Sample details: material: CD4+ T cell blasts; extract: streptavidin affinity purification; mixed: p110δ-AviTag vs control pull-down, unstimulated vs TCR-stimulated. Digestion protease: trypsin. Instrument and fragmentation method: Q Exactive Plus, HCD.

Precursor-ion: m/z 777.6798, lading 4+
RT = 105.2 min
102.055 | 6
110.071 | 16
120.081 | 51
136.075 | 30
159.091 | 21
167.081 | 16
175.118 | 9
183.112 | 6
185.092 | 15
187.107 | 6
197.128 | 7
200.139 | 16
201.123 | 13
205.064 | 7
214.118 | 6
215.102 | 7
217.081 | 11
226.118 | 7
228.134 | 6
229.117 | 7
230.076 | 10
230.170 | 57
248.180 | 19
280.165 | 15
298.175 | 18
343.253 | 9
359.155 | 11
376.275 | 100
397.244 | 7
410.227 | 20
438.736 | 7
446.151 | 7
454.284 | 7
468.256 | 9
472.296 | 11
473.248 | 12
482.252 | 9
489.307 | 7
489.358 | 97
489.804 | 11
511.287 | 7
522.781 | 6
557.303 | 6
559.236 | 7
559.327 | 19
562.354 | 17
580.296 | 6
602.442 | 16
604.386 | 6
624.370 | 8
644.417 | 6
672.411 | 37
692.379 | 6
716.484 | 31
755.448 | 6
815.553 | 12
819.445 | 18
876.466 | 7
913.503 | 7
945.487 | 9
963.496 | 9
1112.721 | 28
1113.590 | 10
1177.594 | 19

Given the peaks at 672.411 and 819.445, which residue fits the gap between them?
Gap 147.034: methionine (M) with oxidation, residue mass 147.035.

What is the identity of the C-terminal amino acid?
K = lysine.

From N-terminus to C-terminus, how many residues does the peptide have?
Length: 24 residues.

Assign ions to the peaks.
| m/z | ion |
|---|---|
| 376.28 | y1 |
| 489.36 | y2 |
| 230.17 | intact tag |
| 120.08 | F immonium |
| 672.41 | b4 |
| 716.48 | y4 |
| 1112.72 | y8 |
| 559.33 | b3 |
| 1177.59 | b9 |
| 819.45 | b5 |
| 298.18 | int(IPS) |
| 602.44 | y3 |
| 167.08 | int(PS-H2O) |
| 200.14 | int(NI-CO) |
| 280.17 | int(IPS-H2O) |
| 185.09 | int(PS) |
| 201.12 | int(SL) |
| 815.55 | y5 |
| 472.30 | b2 |
| 359.16 | int(GSVD) |
| 217.08 | int(ES) |
| 230.08 | int(DN) |
| 1113.59 | b9-CH4SO |
| 945.49 | b7-H2O |
| 963.50 | b7 |
| 343.25 | b1 |
| 624.37 | int(PSLVNI) |
| 876.47 | b6 |
| 397.24 | int(PSLV) |
| 454.28 | b2-H2O |
| 205.06 | int(M(ox)G) |
| 446.15 | int(SEDN) |
| 511.29 | int(PSLVN) |
| 215.10 | int(VD) |
| 229.12 | int(DL) |
| 755.45 | b5-CH4SO |
| 187.11 | int(SV) |
| 228.13 | int(NI) |
| 183.11 | int(SL-H2O) |
| 644.42 | a4 |
| 214.12 | int(VN) |
| 102.06 | E immonium |

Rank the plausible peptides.
(tmt)-LESLM(ox)GSVDLFSEDNIPSLVNILK(tmt)
Match confidence: secure, 99%